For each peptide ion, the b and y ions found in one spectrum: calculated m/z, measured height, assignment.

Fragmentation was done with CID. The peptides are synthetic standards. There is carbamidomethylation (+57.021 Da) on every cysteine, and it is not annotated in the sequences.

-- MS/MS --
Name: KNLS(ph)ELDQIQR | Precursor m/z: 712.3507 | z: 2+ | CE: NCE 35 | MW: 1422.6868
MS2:
243.1452,70 [b2]
303.1775,150 [y2]
326.6387,50 [b5++]
330.1772,60 [y5++]
356.2292,100 [b3]
383.1808,60 [b6++]
416.2616,230 [y3]
451.2405,30 [y7++]
523.2276,940 [b4]
534.7397,40 [y8++]
544.3202,1000 [y4]
561.2656,20 [b9++]
591.2817,110 [y9++]
625.2949,120 [b10++]
648.3032,230 [y10++]
652.2702,130 [b5]
659.3471,600 [y5]
765.3542,120 [b6]
772.4312,210 [y6]
880.3812,390 [b7]
901.4738,350 [y7]
1008.4398,90 [b8]
1068.4722,130 [y8]
1121.5238,90 [b9]
1181.5562,90 [y9]
1249.5824,100 [b10]
1295.5991,200 [y10]

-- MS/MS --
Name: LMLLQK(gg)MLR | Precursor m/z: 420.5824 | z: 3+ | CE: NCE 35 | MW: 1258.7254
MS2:
175.1190,60 [y1]
245.1318,170 [b2]
288.2030,70 [y2]
331.1943,160 [y4++]
358.2159,60 [b3]
395.2236,90 [y5++]
451.7657,180 [y6++]
471.3000,30 [b4]
486.7721,10 [b7++]
508.3077,1000 [y7++]
573.8279,180 [y8++]
599.3585,30 [b5]
661.3814,40 [y4]
789.4399,20 [y5]
841.4964,20 [b6]

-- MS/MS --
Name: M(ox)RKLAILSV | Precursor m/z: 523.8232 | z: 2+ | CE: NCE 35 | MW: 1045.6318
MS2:
205.1183,222 [y2]
273.1650,11 [b4++]
304.1438,33 [b2]
308.6836,22 [b5++]
318.2024,144 [y3]
365.2256,222 [b6++]
372.2549,11 [y7++]
421.7677,1000 [b7++]
431.2864,56 [y4]
432.2387,44 [b3]
465.2837,844 [b8++]
502.3235,67 [y5]
545.3228,100 [b4]
615.4076,11 [y6]
616.3599,156 [b5]
729.4440,755 [b6]
743.5026,22 [y7]
842.5281,222 [b7]
929.5601,56 [b8]

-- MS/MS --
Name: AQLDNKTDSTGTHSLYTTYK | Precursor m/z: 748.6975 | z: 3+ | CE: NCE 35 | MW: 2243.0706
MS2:
310.1761,50 [y2]
313.1870,60 [b3]
338.1711,10 [y5++]
386.2034,20 [b7++]
411.2238,70 [y3]
428.2140,50 [b4]
438.2291,40 [y7++]
443.7169,20 [b8++]
487.2329,190 [b9++]
506.7585,140 [y8++]
512.2715,110 [y4]
537.7567,20 [b10++]
542.2569,30 [b5]
557.2824,60 [y9++]
566.2675,20 [b11++]
585.7931,70 [y10++]
616.7913,120 [b12++]
636.3170,70 [y11++]
670.3519,130 [b6]
675.3348,190 [y5]
679.8329,270 [y12++]
685.3207,270 [b13++]
728.8368,310 [b14++]
737.3464,650 [y13++]
771.3995,40 [b7]
785.3788,70 [b15++]
787.8703,110 [y14++]
788.4189,250 [y6]
851.9178,90 [y15++]
866.9105,50 [b16++]
875.4509,420 [y7]
886.4265,250 [b8]
908.9392,270 [y16++]
917.4343,50 [b17++]
966.4527,540 [y17++]
967.9581,180 [b18++]
973.4585,50 [b9]
1012.5098,130 [y8]
1022.9948,1000 [y18++]
1049.4899,130 [b19++]
1074.5062,40 [b10]
1087.0240,10 [y19++]
1113.5575,60 [y9]
1131.5277,20 [b11]
1170.5790,60 [y10]
1232.5753,80 [b12]
1271.6266,20 [y11]
1358.6587,30 [y12]
1473.6857,20 [y13]
1574.7333,10 [y14]

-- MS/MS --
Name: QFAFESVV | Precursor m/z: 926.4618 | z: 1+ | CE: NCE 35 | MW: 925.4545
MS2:
276.1343,10 [b2]
347.1714,30 [b3]
433.2293,20 [y4]
494.2398,60 [b4]
580.2977,50 [y5]
623.2824,230 [b5]
710.3144,170 [b6]
809.3828,1000 [b7]

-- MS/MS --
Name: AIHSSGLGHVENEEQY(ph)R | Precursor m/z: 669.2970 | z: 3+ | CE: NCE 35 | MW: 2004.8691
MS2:
322.1874,148 [b3]
362.1928,19 [b8++]
409.2194,74 [b4]
418.1486,37 [y2]
430.7223,167 [b9++]
459.6713,19 [y6++]
480.2565,167 [b10++]
496.2514,56 [b5]
524.1926,19 [y7++]
544.7778,167 [b11++]
546.2072,93 [y3]
553.2729,74 [b6]
573.7268,56 [y8++]
601.7993,1000 [b12++]
642.2562,93 [y9++]
723.3784,56 [b8]
727.3090,37 [y11++]
730.8419,56 [b14++]
755.8198,167 [y12++]
794.8712,37 [b15++]
799.3358,352 [y13++]
804.2924,130 [y5]
842.8517,981 [y14++]
860.4373,93 [b9]
911.3812,204 [y15++]
916.3860,37 [b16++]
918.3353,185 [y6]
959.5057,37 [b10]
1047.3779,93 [y7]
1146.4463,93 [y8]

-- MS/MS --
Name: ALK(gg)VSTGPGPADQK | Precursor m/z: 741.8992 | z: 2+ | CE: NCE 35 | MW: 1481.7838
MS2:
275.1714,120 [y2]
385.1956,10 [y8++]
386.2216,20 [b7++]
390.1983,130 [y3]
427.2664,480 [b3]
435.7194,20 [y9++]
461.2354,30 [y4]
479.2354,30 [y10++]
511.7851,20 [b10++]
526.3348,530 [b4]
528.7697,20 [y11++]
547.3036,20 [b11++]
558.2882,130 [y5]
604.8171,20 [b12++]
613.3668,120 [b5]
615.3097,90 [y6]
649.8386,560 [y12++]
668.8464,70 [b13++]
706.3806,110 [y13++]
712.3624,420 [y7]
714.4145,510 [b6]
769.3839,550 [y8]
771.4359,160 [b7]
868.4887,20 [b8]
870.4316,250 [y9]
925.5101,60 [b9]
957.4636,1000 [y10]
1022.5629,30 [b10]
1056.5320,690 [y11]
1093.6000,160 [b11]
1208.6270,340 [b12]
1298.6699,30 [y12]
1336.6855,100 [b13]

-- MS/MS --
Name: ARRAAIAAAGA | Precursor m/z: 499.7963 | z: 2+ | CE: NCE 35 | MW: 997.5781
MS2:
147.0764,20 [y2]
218.1135,40 [y3]
228.1455,30 [b2]
263.6641,30 [b5++]
289.1506,20 [y4]
320.2061,40 [b6++]
355.7246,100 [b7++]
360.1878,70 [y5]
384.2466,50 [b3]
386.2272,20 [y9++]
391.2432,270 [b8++]
426.7617,290 [b9++]
455.2837,270 [b4]
464.2778,1000 [y10++]
473.2718,30 [y6]
526.3209,20 [b5]
639.4049,20 [b6]
710.4420,20 [b7]
771.4471,60 [y9]
781.4791,30 [b8]

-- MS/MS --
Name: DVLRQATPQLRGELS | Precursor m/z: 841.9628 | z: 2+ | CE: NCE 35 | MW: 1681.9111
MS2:
484.2878,60 [b4]
561.2991,30 [y5]
612.3464,30 [b5]
639.8675,160 [b11++]
668.3782,20 [b12++]
674.3832,30 [y6]
678.3731,30 [y12++]
683.3835,60 [b6]
732.8995,530 [b13++]
734.9152,60 [y13++]
784.4312,1000 [b7]
789.4415,220 [b14++]
802.4418,50 [y7]
881.4839,10 [b8]
899.4945,220 [y8]
1000.5422,90 [y9]
1009.5425,70 [b9]
1071.5793,110 [y10]
1122.6266,50 [b10]
1199.6378,120 [y11]

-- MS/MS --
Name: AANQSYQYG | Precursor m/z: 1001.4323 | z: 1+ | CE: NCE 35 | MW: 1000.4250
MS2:
367.1612,20 [y3]
385.1830,20 [b4]
472.2150,61 [b5]
530.2245,40 [y4]
617.2566,212 [y5]
635.2784,141 [b6]
745.3151,141 [y6]
763.3369,475 [b7]
859.3581,162 [y7]
926.4003,1000 [b8]

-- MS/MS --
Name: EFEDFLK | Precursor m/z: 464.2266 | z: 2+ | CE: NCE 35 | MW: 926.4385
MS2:
147.1128,290 [y1]
260.1969,590 [y2]
261.6497,40 [y4++]
277.1183,20 [b2]
326.1711,20 [y5++]
407.2653,530 [y3]
522.2922,1000 [y4]
651.3348,500 [y5]
781.3403,40 [b6]

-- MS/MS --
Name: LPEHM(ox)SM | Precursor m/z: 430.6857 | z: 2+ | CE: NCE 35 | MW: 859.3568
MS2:
150.0583,60 [y1]
211.1441,70 [b2]
237.0903,70 [y2]
312.6441,30 [b5++]
325.6173,10 [y5++]
340.1867,30 [b3]
356.1602,140 [b6++]
374.1436,1000 [y6++]
384.1258,160 [y3]
477.2456,100 [b4]
521.1847,210 [y4]
624.2810,100 [b5]
650.2272,180 [y5]
711.3130,140 [b6]
747.2800,510 [y6]